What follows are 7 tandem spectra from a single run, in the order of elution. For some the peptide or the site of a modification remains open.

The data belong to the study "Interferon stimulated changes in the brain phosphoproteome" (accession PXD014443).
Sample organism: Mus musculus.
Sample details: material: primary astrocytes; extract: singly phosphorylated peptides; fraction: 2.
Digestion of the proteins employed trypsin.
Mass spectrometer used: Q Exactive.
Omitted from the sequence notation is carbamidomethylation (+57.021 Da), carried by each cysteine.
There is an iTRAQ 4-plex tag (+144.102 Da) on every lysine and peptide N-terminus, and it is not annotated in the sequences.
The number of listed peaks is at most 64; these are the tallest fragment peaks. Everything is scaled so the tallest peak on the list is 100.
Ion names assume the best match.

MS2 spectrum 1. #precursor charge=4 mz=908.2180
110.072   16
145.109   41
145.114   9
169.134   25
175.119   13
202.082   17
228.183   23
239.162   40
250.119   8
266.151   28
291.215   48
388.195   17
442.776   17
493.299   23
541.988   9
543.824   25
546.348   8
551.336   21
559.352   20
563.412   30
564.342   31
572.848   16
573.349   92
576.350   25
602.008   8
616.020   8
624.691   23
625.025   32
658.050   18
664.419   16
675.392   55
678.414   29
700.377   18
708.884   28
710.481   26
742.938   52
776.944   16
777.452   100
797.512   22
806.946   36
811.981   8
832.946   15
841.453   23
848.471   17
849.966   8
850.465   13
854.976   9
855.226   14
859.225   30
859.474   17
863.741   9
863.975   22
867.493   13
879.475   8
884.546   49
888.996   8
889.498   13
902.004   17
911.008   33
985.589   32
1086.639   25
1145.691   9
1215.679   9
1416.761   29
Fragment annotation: 291.215 = y1 +K, 563.412 = y2 +K, 710.481 = y3 +F, 797.512 = y4 +S, 884.546 = y5 +S, 442.776 = y5 2+, 985.589 = y6 +T, 493.299 = y6 2+, 1086.639 = y7 +T, 543.824 = y7 2+, 1215.679 = y8 +E, 1416.761 = y10 +SN, 708.884 = y10 2+, 806.946 = y12 2+ +PV, 546.348 = b2 +EK, 675.392 = b3 +E, 1145.691 = b6 +PTK, 573.349 = b6 2+, 678.414 = b8 2+ +PL, 742.938 = b9 2+ +E, 841.453 = y13-H3PO4 2+, 564.342 = b6-H2O 2+, 777.452 = b10-H3PO4 2+, 202.082 = int SN, 145.109 = tag ion
Candidate: EKEPTKPLES[Phospho]PTS[Phospho]PVSNETTSSFKK selected as M+1 (90%)
Elemental formula: C139[13C]15H256N35[15N]5O55P2 | Intensity explained: 56% | Residues whose order the peaks leave open: E1-K2, P4-K6, P7-L8, S10-S13, P14-V15, S16-N17

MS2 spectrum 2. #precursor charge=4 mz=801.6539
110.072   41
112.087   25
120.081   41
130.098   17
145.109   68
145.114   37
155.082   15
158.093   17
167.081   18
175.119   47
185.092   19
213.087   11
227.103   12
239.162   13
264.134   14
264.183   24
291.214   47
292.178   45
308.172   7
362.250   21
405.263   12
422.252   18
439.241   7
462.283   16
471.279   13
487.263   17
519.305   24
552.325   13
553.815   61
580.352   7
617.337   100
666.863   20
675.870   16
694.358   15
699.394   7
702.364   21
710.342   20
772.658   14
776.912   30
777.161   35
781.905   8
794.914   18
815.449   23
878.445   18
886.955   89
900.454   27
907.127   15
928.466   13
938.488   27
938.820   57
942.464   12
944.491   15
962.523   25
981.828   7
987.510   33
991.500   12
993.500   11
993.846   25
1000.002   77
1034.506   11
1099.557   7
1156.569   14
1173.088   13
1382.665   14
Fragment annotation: 175.119 = y1 +R, 617.337 = y6, 900.454 = y9 +PAD, 794.914 = y16 2+, 886.955 = y18 2+ +PS, 1000.002 = y20 2+ +PE, 292.178 = b1 +F, 405.263 = b2 +L, 462.283 = b3 +G, 519.305 = b4 +G, 422.252 = b7 2+ +PAR, 158.093 = y1-NH3, 694.358 = y14-NH3 2+, 878.445 = y18-NH3 2+, 942.464 = y19-H2O 2+, 991.500 = y20-NH3 2+, 1034.506 = y21-H3PO4 2+, 553.815 = b10-H3PO4 2+, 666.863 = b12-H3PO4 2+, 264.183 = a1, 776.912 = prec-H3PO4 4+, 155.082 = int GP, 167.081 = int PS-H2O, 185.092 = int PS, 227.103 = int PE, 112.087 = imm(R-NH3), 120.081 = imm(F), 145.109 = tag ion, 777.161 = prec-H3PO4 4+ 13C
Candidate: FLGGPARPPS[Phospho]PEPSPSPGPPRPADSLANGR selected as M+1 (90%)
Elemental formula: C135[13C]3H217N41[15N]O44P | Intensity explained: 59% | Residues whose order the peaks leave open: P5-R7, P8-S10, P11-E12, P13-S14, P15-R21, P22-D24, S25-G29

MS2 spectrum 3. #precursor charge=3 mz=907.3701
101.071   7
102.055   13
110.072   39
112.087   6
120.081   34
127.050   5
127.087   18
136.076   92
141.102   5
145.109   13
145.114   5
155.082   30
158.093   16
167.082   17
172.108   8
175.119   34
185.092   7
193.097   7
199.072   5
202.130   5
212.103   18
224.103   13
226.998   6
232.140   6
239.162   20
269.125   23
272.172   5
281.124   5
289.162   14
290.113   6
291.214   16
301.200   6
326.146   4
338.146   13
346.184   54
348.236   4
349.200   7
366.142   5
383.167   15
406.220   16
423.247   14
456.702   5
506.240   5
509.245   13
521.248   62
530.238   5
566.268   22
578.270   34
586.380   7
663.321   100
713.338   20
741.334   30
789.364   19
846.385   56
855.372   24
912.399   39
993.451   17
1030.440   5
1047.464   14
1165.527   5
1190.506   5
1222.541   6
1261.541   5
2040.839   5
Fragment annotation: 175.119 = y1 +R, 232.140 = y2 +G, 289.162 = y3 +G, 346.184 = y4 +G, 509.245 = y5 +Y, 566.268 = y6 +G, 663.321 = y7 +P, 202.130 = b1 +G, 349.200 = b2 +F, 406.220 = b3 +G, 521.248 = b4 +D, 578.270 = b5 +G, 741.334 = b6 +Y, 855.372 = b7 +N, 912.399 = b8 +G, 158.093 = y1-NH3, 789.364 = y9-H3PO4, 846.385 = y10-H3PO4, 993.451 = y11-H3PO4, 713.338 = a6, 127.087 = int GP-CO, 155.082 = int GP, 212.103 = int GGP, 269.125 = int GGGP, 383.167 = int PGGGN, 530.238 = int PGGGNF, 112.087 = imm(R-NH3), 120.081 = imm(F), 136.076 = imm(Y), 145.109 = tag ion
Candidate: GFGDGYNGYGGGPGGGNFGGS[Phospho]PGYGGGR selected as M+1 (99%)
Elemental formula: C112[13C]3H156N34[15N]O41P | Intensity explained: 74% | Residues whose order the peaks leave open: Y9-S21

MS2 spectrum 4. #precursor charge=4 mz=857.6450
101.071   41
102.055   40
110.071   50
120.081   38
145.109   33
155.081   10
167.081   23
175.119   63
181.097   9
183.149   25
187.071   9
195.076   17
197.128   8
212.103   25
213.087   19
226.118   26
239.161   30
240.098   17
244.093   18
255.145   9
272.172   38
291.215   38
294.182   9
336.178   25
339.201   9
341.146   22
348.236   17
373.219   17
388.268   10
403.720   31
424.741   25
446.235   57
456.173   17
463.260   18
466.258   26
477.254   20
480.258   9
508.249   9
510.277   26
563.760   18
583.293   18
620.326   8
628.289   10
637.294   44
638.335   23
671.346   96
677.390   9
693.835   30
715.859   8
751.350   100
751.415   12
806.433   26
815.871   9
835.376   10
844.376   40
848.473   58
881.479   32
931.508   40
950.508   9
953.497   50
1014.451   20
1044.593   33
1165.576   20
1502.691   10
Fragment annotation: 175.119 = y1 +R, 272.172 = y2 +P, 373.219 = y3 +T, 510.277 = y4 +H, 638.335 = y5 +Q, 751.415 = y6 +L, 848.473 = y7 +P, 424.741 = y7 2+, 563.760 = b8 2+, 637.294 = b9 2+ +F, 693.835 = b10 2+ +L, 751.350 = b11 2+ +D, 815.871 = b12 2+ +E, 844.376 = b13 2+ +G, 1014.451 = b16 2+ +PNE, 255.145 = y2-NH3, 620.326 = y5-H2O, 931.508 = y8-H3PO4, 466.258 = y8-H3PO4 2+, 1044.593 = y9-H3PO4, 628.289 = b9-H2O 2+, 835.376 = b13-H2O 2+, 155.081 = int GP, 187.071 = int EG, 212.103 = int PN, 244.093 = int NE, 339.201 = int PLQ, 341.146 = int PNE, 480.258 = int LQHT, 101.071 = imm(Q), 102.055 = imm(E), 110.071 = imm(H), 120.081 = imm(F), 145.109 = tag ion
Candidate: YSEERESTFLDEGPNEQEIT[Phospho]PLQHTPR selected as M+1 (95%)
Elemental formula: C141[13C]3H221N39[15N]O55P | Intensity explained: 58% | Residues whose order the peaks leave open: Y1-T8, P14-E16, Q17-T20

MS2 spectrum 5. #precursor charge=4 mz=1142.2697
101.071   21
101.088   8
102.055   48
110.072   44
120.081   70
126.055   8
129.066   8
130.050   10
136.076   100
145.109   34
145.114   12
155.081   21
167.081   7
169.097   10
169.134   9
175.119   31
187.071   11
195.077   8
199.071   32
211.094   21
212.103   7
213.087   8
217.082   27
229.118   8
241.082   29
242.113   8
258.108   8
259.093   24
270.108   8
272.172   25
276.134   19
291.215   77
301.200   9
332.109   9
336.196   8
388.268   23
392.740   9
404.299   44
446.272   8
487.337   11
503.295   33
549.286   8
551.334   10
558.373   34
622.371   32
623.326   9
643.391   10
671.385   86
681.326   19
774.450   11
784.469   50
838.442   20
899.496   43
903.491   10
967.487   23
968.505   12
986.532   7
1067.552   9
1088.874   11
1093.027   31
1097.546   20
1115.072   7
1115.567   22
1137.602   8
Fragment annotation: 291.215 = y1 +K, 404.299 = y2 +I, 551.334 = y3 +M[Oxidation], 622.371 = y4 +A, 838.442 = y6 +TD, 967.487 = y7 +E, 1137.602 = y9 +AV, 446.272 = b3 +LST, 503.295 = b4 +G, 671.385 = b6 +PA, 784.469 = b7 +L, 899.496 = b8 +D, 986.532 = b9 +S, 1115.567 = b10 +E, 487.337 = y3-CH4SO, 558.373 = y4-CH4SO, 774.450 = y6-CH4SO, 903.491 = y7-CH4SO, 643.391 = a6, 155.081 = int GP, 169.097 = int PA, 187.071 = int DA, 199.071 = int SE-H2O, 217.082 = int SE, 229.118 = int LD, 241.082 = int EE-H2O, 258.108 = int QE, 259.093 = int EE, 276.134 = int FQ, 332.109 = int DSE, 101.071 = imm(Q), 102.055 = imm(E), 120.081 = imm(F), 136.076 = imm(Y), 145.109 = tag ion
Candidate: LSTGPALDSEYS[Phospho]EEFQEDDTQSEKEQDAVETDAM[Oxidation]IK selected as M+2 (30%); alternatively LSTGPALDSEY[Phospho]SEEFQEDDTQSEKEQDAVETDAM[Oxidation]IK selected as M+2 (20%); alternatively LSTGPALDSEYSEEFQEDDTQS[Phospho]EKEQDAVETDAM[Oxidation]IK selected as M+2 (20%); alternatively LSTGPALDSEYSEEFQEDDT[Phospho]QSEKEQDAVETDAM[Oxidation]IK selected as M+2 (15%); alternatively anything else (15%)
Positional isomers that this scan does not fully resolve.

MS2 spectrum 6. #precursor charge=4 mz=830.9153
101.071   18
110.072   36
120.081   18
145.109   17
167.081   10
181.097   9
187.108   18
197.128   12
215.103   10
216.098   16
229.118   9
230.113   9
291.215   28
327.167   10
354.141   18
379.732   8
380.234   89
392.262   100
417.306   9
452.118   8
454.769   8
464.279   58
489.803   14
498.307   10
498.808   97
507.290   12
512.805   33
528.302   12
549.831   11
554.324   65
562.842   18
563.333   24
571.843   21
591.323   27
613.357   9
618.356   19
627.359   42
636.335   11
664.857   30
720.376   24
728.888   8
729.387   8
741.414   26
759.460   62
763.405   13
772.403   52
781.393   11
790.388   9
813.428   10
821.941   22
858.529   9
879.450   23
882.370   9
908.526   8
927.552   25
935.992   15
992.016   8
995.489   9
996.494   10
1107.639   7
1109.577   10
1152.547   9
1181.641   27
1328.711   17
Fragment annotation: 291.215 = y1 +K, 392.262 = y2 +T, 507.290 = y3 +D, 636.335 = y4 +E, 908.526 = y5 +K, 454.769 = y5 2+, 528.302 = y6 2+ +F, 417.306 = b1 +K, 759.460 = b5, 380.234 = b5 2+, 858.529 = b6 +V, 1181.641 = y8-H3PO4, 591.323 = y8-H3PO4 2+, 1328.711 = y9-H3PO4, 664.857 = y9-H3PO4 2+, 728.888 = y10-H3PO4 2+, 772.403 = y11-H3PO4 2+, 821.941 = y12-H3PO4 2+, 879.450 = y13-H3PO4 2+, 935.992 = y14-H3PO4 2+, 927.552 = b7-H3PO4, 464.279 = b7-H3PO4 2+, 512.805 = b8-H3PO4 2+, 563.333 = b9-H3PO4 2+, 627.359 = b10-H3PO4 2+, 741.414 = b12-H3PO4 2+, 781.393 = b12-H2O 2+, 187.108 = int VS, 215.103 = int DV, 216.098 = int SQ, 229.118 = int ID, 230.113 = int TQ, 327.167 = int PTQ, 101.071 = imm(Q), 120.081 = imm(F), 145.109 = tag ion, 729.387 = y10-H3PO4 2+ 13C
Candidate: KLGGDVS[Phospho]PTQIDVSQFGS[Phospho]FKEDTK selected as M+1 (99%)
Elemental formula: C129[13C]12H229N33[15N]4O50P2 | Intensity explained: 66% | Residues whose order the peaks leave open: L2-D5, S7-S18

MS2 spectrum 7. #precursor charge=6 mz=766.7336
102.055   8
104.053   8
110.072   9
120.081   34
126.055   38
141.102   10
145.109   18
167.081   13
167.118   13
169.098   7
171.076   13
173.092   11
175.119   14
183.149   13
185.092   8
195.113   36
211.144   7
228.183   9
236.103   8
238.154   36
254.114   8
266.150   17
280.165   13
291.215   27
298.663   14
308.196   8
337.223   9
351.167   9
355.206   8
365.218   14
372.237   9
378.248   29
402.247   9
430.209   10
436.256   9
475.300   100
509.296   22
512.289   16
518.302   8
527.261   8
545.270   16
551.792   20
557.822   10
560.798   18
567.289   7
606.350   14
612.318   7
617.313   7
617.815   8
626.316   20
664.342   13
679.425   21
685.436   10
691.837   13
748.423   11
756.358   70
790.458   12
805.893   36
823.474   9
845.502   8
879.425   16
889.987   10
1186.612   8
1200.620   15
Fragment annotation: 291.215 = y1 +K, 378.248 = y2 +S, 475.300 = y3 +P, 238.154 = y3 2+, 685.436 = y5 +PL, 567.289 = y9 2+, 664.342 = y11 2+ +PP, 748.423 = b5, 560.798 = b9 2+, 626.316 = b10 2+ +M, 691.837 = b11 2+ +M, 756.358 = b12 2+ +E, 805.893 = b13 2+ +V, 879.425 = b14 2+ +F, 1200.620 = b18 2+, 1186.612 = b31 3+, 518.302 = y9-H3PO4 2+, 551.792 = b9-H2O 2+, 617.313 = b10-H2O 2+, 141.102 = int PA-CO, 167.081 = int PS-H2O, 167.118 = int PP-CO, 169.098 = int PA, 173.092 = int AT, 183.149 = int PL-CO, 185.092 = int PS, 195.113 = int PP, 211.144 = int PL, 266.150 = int PPA, 308.196 = int PLP, 365.218 = int PPAV, 402.247 = int EK, 436.256 = int PPAVA, 102.055 = imm(E), 104.053 = imm(M), 120.081 = imm(F), 145.109 = tag ion, 617.815 = b10-H2O 2+ 13C
Candidate: RQAFTPSSTMMEVFLQEKPPAVATSTAAPPPPSS[Phospho]PLPSK selected as M+2 (75%); alternatively RQAFTPSSTMMEVFLQEKPPAVATSTAAPPPPS[Phospho]SPLPSK selected as M+2 (15%)
Positional isomers that this scan does not fully resolve.